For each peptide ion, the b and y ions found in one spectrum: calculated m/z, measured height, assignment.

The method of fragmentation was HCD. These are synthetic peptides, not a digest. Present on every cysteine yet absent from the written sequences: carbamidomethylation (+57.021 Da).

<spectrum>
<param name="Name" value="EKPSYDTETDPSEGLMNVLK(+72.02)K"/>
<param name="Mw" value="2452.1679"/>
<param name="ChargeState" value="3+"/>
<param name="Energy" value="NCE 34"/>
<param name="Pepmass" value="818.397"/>
<m_z>147.113 258.145 347.229 355.198 442.230 460.313 559.381 605.293 644.352 673.424 720.320 768.820 804.465 821.368 825.362 867.435 917.549 950.410 974.570 1051.458 1103.613 1166.485 1190.645 1287.698 1350.570 1402.725 1536.634 1649.718</m_z>
<rel_int>0.341 0.130 0.943 0.040 0.062 0.636 0.290 0.076 0.350 0.639 0.155 0.068 0.936 0.065 0.029 0.130 0.190 0.174 1.000 0.051 0.432 0.895 0.365 0.394 0.028 0.058 0.091 0.040</rel_int>
<ion>"y1" "b2" "y2" "b3" "b4" "y3" "y4" "b5" "y11^2+" "y5" "b6" "b14^2+" "y6" "b7" "b15^2+" "y15^2+" "y7" "b8" "y8" "b9" "y9" "b10" "y10" "y11" "b12" "y12" "b14" "b15"</ion>
</spectrum>

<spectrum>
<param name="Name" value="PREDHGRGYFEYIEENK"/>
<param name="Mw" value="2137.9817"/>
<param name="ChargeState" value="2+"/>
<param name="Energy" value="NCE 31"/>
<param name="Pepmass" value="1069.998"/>
<m_z>147.113 261.156 390.198 453.220 519.241 608.286 632.325 646.296 795.388 810.881 924.431 1071.499 1215.565 1291.584 1620.755</m_z>
<rel_int>0.011 0.068 0.074 0.003 0.122 0.001 0.051 0.003 0.066 0.001 0.004 1.000 0.001 0.002 0.001</rel_int>
<ion>"y1" "y2" "y3" "b8^2+" "y4" "b10^2+" "y5" "y10^2+" "y6" "b13^2+" "y7" "y8" "b10" "y10" "b13"</ion>
</spectrum>

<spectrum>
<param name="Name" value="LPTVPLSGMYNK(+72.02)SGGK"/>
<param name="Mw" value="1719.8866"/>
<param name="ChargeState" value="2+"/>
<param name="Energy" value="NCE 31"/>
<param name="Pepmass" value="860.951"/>
<m_z>147.113 204.134 211.144 261.156 312.192 348.188 411.260 548.304 655.824 662.347 687.360 705.358 708.429 804.409 825.410 896.491 956.451 1013.472 1059.554 1100.504 1213.588 1310.641 1373.713 1409.709 1510.757 1574.788 1607.810</m_z>
<rel_int>0.145 0.022 0.298 0.083 0.512 0.071 0.160 0.115 0.113 0.112 0.046 0.075 0.032 0.003 0.169 0.013 0.022 0.100 0.006 0.199 0.104 1.000 0.012 0.035 0.039 0.004 0.006</rel_int>
<ion>"y1" "y2" "b2" "y3" "b3" "y4" "b4" "y5" "y12^2+" "y6" "b12^2+" "y13^2+" "b7" "y15^2+" "y7" "b9" "y8" "y9" "b10" "y10" "y11" "y12" "b12" "y13" "y14" "b15" "y15"</ion>
</spectrum>

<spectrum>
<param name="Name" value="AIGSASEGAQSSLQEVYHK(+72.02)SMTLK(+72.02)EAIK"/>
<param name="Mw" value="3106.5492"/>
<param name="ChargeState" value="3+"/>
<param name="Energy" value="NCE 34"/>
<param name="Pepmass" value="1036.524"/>
<m_z>147.113 185.128 242.150 260.197 329.182 331.234 400.219 460.277 487.251 660.393 673.315 715.390 744.352 773.477 796.921 846.455 872.411 874.524 908.429 910.977 959.443 975.006 1005.565 1008.487 1031.548 1075.064 1092.597 1118.580 1182.609 1218.128 1246.639 1292.713 1311.160 1354.676 1429.772 1462.221 1592.835 1691.904 1815.851 1820.946 1949.005</m_z>
<rel_int>0.485 1.000 0.474 0.386 0.296 0.513 0.147 0.520 0.042 0.523 0.132 0.184 0.110 0.234 0.098 0.075 0.061 0.301 0.079 0.054 0.053 0.070 0.210 0.081 0.160 0.220 0.836 0.419 0.159 0.147 0.456 0.566 0.208 0.256 0.685 0.081 0.542 0.210 0.070 0.106 0.060</rel_int>
<ion>"y1" "b2" "b3" "y2" "b4" "y3" "b5" "y4" "b6" "y5" "b8" "y11^2+" "b9" "y6" "y12^2+" "y13^2+" "b10" "y7" "b18^2+" "y14^2+" "b11" "y15^2+" "y8" "b19^2+" "y16^2+" "y17^2+" "y9" "y18^2+" "y19^2+" "y20^2+" "y21^2+" "y10" "y22^2+" "y23^2+" "y11" "y26^2+" "y12" "y13" "b18" "y14" "y15"</ion>
</spectrum>

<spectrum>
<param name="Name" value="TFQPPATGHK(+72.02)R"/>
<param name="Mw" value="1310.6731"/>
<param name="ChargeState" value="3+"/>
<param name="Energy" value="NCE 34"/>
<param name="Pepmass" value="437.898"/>
<m_z>175.119 249.123 256.651 285.161 335.685 371.204 375.235 377.182 419.730 468.257 474.235 512.294 569.315 670.363 741.400 838.453 935.506</m_z>
<rel_int>0.289 0.138 0.033 0.031 0.074 0.053 0.076 0.023 0.586 0.406 0.017 0.076 0.291 0.410 0.366 1.000 0.036</rel_int>
<ion>"y1" "b2" "y3^2+" "y4^2+" "y5^2+" "y6^2+" "y2" "b3" "y7^2+" "y8^2+" "b4" "y3" "y4" "y5" "y6" "y7" "y8"</ion>
</spectrum>

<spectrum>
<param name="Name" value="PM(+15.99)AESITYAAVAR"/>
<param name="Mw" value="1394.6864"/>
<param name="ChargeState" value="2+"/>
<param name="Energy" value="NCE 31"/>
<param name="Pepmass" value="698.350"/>
<m_z>175.119 245.095 246.156 316.133 416.262 445.175 476.267 487.299 532.207 650.362 746.339 751.410 864.494 951.526 980.439 1051.476 1080.568 1151.605</m_z>
<rel_int>1.000 0.702 0.080 0.283 0.080 0.128 0.013 0.061 0.109 0.176 0.023 0.625 0.100 0.453 0.011 0.028 0.191 0.530</rel_int>
<ion>"y1" "b2" "y2" "b3" "y4" "b4" "y9^2+" "y5" "b5" "y6" "b7" "y7" "y8" "y9" "b9" "b10" "y10" "y11"</ion>
</spectrum>

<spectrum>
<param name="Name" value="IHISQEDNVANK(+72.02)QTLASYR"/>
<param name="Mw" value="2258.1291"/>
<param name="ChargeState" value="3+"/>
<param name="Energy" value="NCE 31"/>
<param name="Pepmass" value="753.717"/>
<m_z>175.119 251.150 338.182 364.234 412.201 425.214 451.266 469.222 496.251 518.757 519.783 576.804 579.325 609.336 611.297 661.857 708.367 710.383 775.384 823.394 838.442 882.450 937.437 961.484 1038.558 1107.543 1152.601 1221.586 1223.638 1421.702</m_z>
<rel_int>0.955 0.586 0.206 0.543 0.235 0.368 0.108 0.189 0.566 0.137 0.018 0.036 0.155 0.574 0.025 0.109 0.196 1.000 0.077 0.022 0.649 0.057 0.475 0.019 0.319 0.164 0.328 0.118 0.340 0.021</rel_int>
<ion>"y1" "b2" "y2" "b3" "b7^2+" "y3" "b4" "b8^2+" "y4" "b9^2+" "y8^2+" "y9^2+" "b5" "y5" "b11^2+" "y11^2+" "b6" "y6" "b13^2+" "b7" "y7" "b15^2+" "b8" "b17^2+" "y8" "b10" "y9" "b11" "y10" "b12"</ion>
</spectrum>

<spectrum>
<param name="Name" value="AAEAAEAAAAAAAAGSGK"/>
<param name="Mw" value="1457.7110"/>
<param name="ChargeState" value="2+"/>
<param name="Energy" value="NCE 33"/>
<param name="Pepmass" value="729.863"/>
<m_z>143.081 147.113 204.134 272.124 291.166 343.161 348.188 414.198 419.225 490.262 543.241 561.299 614.278 632.336 685.315 703.373 756.352 774.410 827.389 845.448 898.427 916.485 1045.527 1116.564 1187.601 1312.613</m_z>
<rel_int>0.483 0.281 0.121 1.000 0.158 0.665 0.392 0.452 0.487 0.420 0.275 0.382 0.214 0.456 0.152 0.639 0.099 0.815 0.049 0.857 0.050 0.921 0.677 0.404 0.170 0.035</rel_int>
<ion>"b2" "y1" "y2" "b3" "y3" "b4" "y4" "b5" "y5" "y6" "b6" "y7" "b7" "y8" "b8" "y9" "b9" "y10" "b10" "y11" "b11" "y12" "y13" "y14" "y15" "b17"</ion>
</spectrum>

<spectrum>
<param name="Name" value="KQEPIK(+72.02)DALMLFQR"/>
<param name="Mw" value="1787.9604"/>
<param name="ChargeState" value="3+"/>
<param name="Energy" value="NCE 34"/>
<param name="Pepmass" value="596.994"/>
<m_z>175.119 303.178 386.203 398.732 450.246 456.245 563.330 596.340 694.370 807.455 878.492 911.483 982.520 993.519 1095.604</m_z>
<rel_int>0.345 0.089 0.249 0.083 0.455 0.136 0.729 0.377 1.000 0.446 0.091 0.169 0.431 0.298 0.167</rel_int>
<ion>"y1" "y2" "b3" "b6^2+" "y3" "b7^2+" "y4" "b5" "y5" "y6" "y7" "b7" "b8" "y8" "b9"</ion>
</spectrum>

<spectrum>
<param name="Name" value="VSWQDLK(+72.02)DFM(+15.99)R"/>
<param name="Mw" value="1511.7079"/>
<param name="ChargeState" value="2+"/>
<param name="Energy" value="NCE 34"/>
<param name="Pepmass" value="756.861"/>
<m_z>175.119 187.108 322.154 373.187 469.223 584.250 616.273 784.366 897.450 1012.477 1140.535 1326.615 1413.647</m_z>
<rel_int>0.537 0.150 0.100 0.038 0.288 0.672 0.069 0.578 0.395 1.000 0.526 0.085 0.064</rel_int>
<ion>"y1" "b2" "y2" "b3" "y3" "y4" "b5" "y5" "y6" "y7" "y8" "y9" "y10"</ion>
</spectrum>

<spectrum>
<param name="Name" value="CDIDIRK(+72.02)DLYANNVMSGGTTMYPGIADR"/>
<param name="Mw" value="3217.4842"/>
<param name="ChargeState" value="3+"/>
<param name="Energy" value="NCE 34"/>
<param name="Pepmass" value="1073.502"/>
<m_z>175.119 181.095 361.183 628.341 778.366 791.405 922.445 1023.493 1124.541 1181.562 1238.583 1325.615 1529.734</m_z>
<rel_int>1.000 0.111 0.160 0.979 0.306 0.312 0.281 0.250 0.164 0.152 0.694 0.716 0.207</rel_int>
<ion>"y1" "y3^2+" "y3" "y6" "y15^2+" "y7" "y8" "y9" "y10" "y11" "y12" "y13" "y27^2+"</ion>
</spectrum>

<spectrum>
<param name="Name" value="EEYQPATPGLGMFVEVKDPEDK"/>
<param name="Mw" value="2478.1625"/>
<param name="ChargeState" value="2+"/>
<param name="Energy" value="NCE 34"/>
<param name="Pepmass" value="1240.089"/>
<m_z>147.113 259.092 262.140 422.156 488.235 550.214 603.262 731.357 819.352 830.425 830.916 959.468 965.485 1058.536 1205.605 1336.645 1393.667 1506.751 1660.825 1761.873 1929.963</m_z>
<rel_int>0.107 0.676 0.206 0.183 1.000 0.089 0.134 0.167 0.073 0.196 0.150 0.161 0.076 0.153 0.115 0.046 0.194 0.051 0.524 0.060 0.153</rel_int>
<ion>"y1" "b2" "y2" "b3" "y4" "b4" "y5" "y6" "b7" "y7" "y15^2+" "y8" "y18^2+" "y9" "y10" "y11" "y12" "y13" "y15" "y16" "y18"</ion>
</spectrum>